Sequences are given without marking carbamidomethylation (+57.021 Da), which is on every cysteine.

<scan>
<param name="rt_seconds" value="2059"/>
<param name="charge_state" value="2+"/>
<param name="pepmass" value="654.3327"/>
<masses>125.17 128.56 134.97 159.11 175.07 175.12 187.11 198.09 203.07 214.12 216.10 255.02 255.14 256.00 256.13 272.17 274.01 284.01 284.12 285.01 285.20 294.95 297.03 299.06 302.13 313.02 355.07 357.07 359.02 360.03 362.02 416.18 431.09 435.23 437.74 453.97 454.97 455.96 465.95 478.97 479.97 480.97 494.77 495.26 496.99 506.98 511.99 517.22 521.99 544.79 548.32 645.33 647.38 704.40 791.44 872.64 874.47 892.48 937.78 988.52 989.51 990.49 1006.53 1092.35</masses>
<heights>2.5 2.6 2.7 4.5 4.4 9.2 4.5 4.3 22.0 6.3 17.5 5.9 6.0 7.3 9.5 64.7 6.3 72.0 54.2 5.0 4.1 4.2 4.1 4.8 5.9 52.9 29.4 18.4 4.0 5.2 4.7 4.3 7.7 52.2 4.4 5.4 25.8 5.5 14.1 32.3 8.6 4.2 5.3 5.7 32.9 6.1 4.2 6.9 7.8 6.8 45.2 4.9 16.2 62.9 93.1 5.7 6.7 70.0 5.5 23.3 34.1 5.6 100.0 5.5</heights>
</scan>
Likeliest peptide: N[Deamidated]SVNTSGVLYPR (99%)
Modifications: deamidation on N1; Precursor error: -0.7 ppm; Protein: Forkhead box protein I1 (FOXI1, Q12951); Protein positions: 362-373; Order taken from the database: N1-S2
Ion assignments: 1006.53 = y9; 791.44 = y7; 892.48 = y8; 272.17 = y2; 704.40 = y6; 284.12 = b3-H2O; 435.23 = y3; 548.32 = y4; 989.51 = y9-NH3; 988.52 = y9-H2O; 203.07 = b2; 216.10 = NT internal; 647.38 = y5; 175.12 = y1; 517.22 = b5; 544.79 = y10-NH3(2+); 874.47 = y8-H2O; 214.12 = VN internal; 255.14 = y2-NH3; 302.13 = b3; 495.26 = y9-NH3(2+); 494.77 = y9-H2O(2+); 187.11 = SV internal; 159.11 = SV-CO internal; 175.07 = a2; 437.74 = y8-H2O(2+); 198.09 = NT-H2O internal; 416.18 = b4

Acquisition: The sample material stems from Homo sapiens. Frag. method: HCD.